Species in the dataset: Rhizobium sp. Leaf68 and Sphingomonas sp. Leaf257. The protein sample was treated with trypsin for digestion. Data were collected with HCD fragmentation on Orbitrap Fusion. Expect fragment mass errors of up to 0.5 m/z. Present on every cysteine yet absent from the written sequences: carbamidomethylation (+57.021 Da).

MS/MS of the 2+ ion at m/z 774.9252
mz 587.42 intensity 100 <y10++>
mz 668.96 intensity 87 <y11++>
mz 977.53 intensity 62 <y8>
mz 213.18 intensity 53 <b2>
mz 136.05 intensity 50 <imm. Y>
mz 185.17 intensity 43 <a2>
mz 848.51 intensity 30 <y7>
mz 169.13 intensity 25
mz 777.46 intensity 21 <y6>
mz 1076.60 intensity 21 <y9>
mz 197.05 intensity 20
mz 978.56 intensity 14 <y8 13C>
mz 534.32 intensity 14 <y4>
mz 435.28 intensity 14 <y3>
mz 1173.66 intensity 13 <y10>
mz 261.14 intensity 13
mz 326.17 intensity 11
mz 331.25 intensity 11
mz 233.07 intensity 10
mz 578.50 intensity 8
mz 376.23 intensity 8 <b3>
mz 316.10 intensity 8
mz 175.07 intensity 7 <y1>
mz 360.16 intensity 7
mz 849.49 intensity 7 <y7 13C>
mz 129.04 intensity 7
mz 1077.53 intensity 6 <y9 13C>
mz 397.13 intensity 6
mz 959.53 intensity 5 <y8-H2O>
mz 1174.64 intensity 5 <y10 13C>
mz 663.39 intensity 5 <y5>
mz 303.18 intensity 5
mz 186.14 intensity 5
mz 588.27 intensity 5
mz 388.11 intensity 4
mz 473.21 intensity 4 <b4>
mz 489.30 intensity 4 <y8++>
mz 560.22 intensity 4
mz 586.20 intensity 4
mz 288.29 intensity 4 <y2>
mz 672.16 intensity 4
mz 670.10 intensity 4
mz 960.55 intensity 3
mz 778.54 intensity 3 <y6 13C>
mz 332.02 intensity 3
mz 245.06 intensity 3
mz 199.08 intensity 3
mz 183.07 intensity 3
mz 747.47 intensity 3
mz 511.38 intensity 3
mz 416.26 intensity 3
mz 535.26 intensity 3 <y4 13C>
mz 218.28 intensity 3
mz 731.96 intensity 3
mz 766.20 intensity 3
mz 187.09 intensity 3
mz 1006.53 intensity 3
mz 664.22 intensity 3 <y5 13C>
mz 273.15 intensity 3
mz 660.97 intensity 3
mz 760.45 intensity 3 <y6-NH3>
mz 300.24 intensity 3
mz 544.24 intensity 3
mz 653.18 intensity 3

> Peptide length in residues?
13 residues in total.

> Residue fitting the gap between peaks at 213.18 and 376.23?
The two peaks differ by 163.05; this matches tyrosine (Y), residue mass 163.06.

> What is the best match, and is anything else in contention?
LVYPVEANEVFLR (prob. 99%)

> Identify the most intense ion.
m/z 587.42 = y10++; the last 10 residues (PVEANEVFLR), charge 2+.

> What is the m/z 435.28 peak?
The identity of the m/z 435.28 peak is y3: the last 3 residues (FLR), charge 1+.